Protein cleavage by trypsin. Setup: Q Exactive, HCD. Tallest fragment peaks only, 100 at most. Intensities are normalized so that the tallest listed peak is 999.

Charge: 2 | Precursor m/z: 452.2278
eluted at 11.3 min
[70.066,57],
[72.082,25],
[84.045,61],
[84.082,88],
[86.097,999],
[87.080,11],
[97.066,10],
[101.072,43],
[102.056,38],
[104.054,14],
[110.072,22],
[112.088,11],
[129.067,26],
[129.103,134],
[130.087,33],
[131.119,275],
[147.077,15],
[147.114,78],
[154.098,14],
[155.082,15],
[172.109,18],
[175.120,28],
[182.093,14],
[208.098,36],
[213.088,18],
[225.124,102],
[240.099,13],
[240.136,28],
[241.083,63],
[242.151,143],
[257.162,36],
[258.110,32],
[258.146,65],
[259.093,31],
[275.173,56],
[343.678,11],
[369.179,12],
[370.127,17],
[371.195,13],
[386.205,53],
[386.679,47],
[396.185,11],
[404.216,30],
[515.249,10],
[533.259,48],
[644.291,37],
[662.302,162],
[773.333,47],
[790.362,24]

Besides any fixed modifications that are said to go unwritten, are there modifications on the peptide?
No, none to report.

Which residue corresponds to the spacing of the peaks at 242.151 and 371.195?
The observed gap, 129.044, agrees with the residue mass of glutamate (E), 129.043.

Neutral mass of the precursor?
Applying (m/z − 1.00728) × 2 yields 902.441 Da.

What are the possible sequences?
LQEEEQK (prob. 0.99)

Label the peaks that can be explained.
86.097 = Imm-L/I; 662.302 = y5; 242.151 = b2; 129.103 = y1-H2O; 225.124 = b2-NH3; 84.082 = Imm-K-NH3; 147.114 = y1; 258.146 = y2-NH3; 241.083 = internal EE-H2O; 84.045 = Imm-E-H2O; 275.173 = y2; 386.205 = y3-H2O; 533.259 = y4; 773.333 = y6-NH3; 386.679 = y6-H2O 2+; 101.072 = Imm-Q; 102.056 = Imm-E; 644.291 = y5-H2O; 257.162 = y2-H2O; 130.087 = y1-NH3; 258.110 = internal QE; 259.093 = internal EE; 404.216 = y3; 790.362 = y6; 371.195 = b3; 240.099 = internal QE-H2O; 515.249 = y4-H2O

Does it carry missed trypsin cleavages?
None.

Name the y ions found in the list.
y1, y2, y3, y4, y5 and y6.

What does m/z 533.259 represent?
For m/z 533.259, the assignment is y4: the last 4 residues (EEQK), charge 1+.

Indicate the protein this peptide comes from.
Targeting protein for Xklp2 (TPX2, Q9ULW0), residues 694 to 700 (shared; other genes: 1).